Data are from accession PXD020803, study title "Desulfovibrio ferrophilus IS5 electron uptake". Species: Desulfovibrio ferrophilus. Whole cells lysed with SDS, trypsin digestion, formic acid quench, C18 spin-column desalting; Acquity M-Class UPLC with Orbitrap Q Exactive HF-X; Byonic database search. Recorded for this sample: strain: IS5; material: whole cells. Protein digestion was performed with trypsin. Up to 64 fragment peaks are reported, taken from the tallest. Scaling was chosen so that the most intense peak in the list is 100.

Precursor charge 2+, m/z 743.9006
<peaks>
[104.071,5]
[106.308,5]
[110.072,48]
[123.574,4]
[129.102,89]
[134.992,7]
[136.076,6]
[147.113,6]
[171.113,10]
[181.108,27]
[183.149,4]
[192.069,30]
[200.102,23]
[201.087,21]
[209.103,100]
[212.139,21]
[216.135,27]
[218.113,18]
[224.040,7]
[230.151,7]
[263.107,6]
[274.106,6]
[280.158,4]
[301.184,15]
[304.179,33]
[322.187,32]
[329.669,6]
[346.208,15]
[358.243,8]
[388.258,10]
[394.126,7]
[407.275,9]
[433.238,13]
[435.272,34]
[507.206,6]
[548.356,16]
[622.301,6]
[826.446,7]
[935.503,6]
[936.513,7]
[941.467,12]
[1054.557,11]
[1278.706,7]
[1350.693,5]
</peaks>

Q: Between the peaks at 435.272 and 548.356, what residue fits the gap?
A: The difference is 113.084, which corresponds to leucine or isoleucine (L/I), residue mass 113.084.

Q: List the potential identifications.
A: HALIIYDDLSKQA
Conf.: very strong, 99%

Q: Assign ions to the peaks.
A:
218.113 → y2 +QA
346.208 → y3 +K
433.238 → y4 +S
1278.706 → y11
209.103 → b2 +HA
322.187 → b3 +L
435.272 → b4 +I
548.356 → b5 +I
826.446 → b7 +YD
941.467 → b8 +D
1054.557 → b9 +L
200.102 → y2-18
201.087 → y2-17
304.179 → b3-18
181.108 → a2
407.275 → a4
216.135 → int. SK
394.126 → int. YDD
507.206 → int. IYDD
110.072 → immonium H
136.076 → immonium Y

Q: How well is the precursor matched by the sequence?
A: The calculated m/z comes out at 743.8986, for an error of +2.6 ppm.

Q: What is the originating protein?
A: ATP synthase subunit alpha (atpA, A0A2Z6B2K2), residues 255 to 267.

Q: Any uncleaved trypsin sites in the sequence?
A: Uncut after K11; total 1.

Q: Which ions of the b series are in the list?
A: b2, b3, b4, b5, b7, b8 and b9.